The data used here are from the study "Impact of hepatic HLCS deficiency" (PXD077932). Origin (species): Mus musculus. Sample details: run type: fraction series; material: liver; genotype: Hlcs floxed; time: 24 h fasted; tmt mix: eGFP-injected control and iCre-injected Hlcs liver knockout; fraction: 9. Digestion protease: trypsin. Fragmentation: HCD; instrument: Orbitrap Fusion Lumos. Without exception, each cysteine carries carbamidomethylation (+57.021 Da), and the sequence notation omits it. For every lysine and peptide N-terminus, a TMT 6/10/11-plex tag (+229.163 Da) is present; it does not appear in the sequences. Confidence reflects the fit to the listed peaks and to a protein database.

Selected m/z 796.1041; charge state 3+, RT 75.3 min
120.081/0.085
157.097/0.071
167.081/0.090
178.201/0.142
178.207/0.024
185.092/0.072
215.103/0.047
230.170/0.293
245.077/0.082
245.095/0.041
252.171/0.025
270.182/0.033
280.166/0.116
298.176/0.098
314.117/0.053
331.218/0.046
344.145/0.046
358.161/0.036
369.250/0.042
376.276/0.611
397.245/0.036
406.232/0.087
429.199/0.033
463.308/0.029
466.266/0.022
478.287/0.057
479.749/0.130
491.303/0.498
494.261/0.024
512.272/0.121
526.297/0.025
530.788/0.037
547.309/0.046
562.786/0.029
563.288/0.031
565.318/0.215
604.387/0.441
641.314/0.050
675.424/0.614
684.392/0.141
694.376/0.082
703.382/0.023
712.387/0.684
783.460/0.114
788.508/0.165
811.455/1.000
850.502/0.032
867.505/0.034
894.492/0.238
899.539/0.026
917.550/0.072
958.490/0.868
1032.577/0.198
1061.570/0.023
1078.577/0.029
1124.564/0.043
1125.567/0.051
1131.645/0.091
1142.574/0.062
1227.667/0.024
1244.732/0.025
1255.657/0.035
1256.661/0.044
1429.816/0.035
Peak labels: imm(F) 120.081; internal PS-28 157.097; internal PS-18 167.081; internal PS 185.092; internal VD 215.103; intact tag 230.170; internal DE 245.077; internal M[Oxidation]P 245.095; internal PSL-18 280.166; internal PSL 298.176; b1 331.218; internal VDE 344.145; internal DEI 358.161; y1 376.276; internal PSLV 397.245; internal DEIA 429.199; b2 478.287; y2 491.303; internal PSLVD 512.272; b3-18 547.309; b3 565.318; y3 604.387; internal PSLVDE 641.314; y4 675.424; a4 684.392; b4-18 694.376; b4 712.387; a5 783.460; y5 788.508; b5 811.455; b6-64 894.492; y6-18 899.539; y6 917.550; b6 958.490; y7 1032.577; b8-64 1078.577; b8-18 1124.564; b8-18 isotope 1125.567; y8 1131.645; b8 1142.574; a9 1227.667; y9 1244.732; b9 1255.657; b9 isotope 1256.661
Best candidate: TFSFVM[Oxidation]PSLVDEIALDK (high)
Theoretical neutral mass: 2385.2907 Da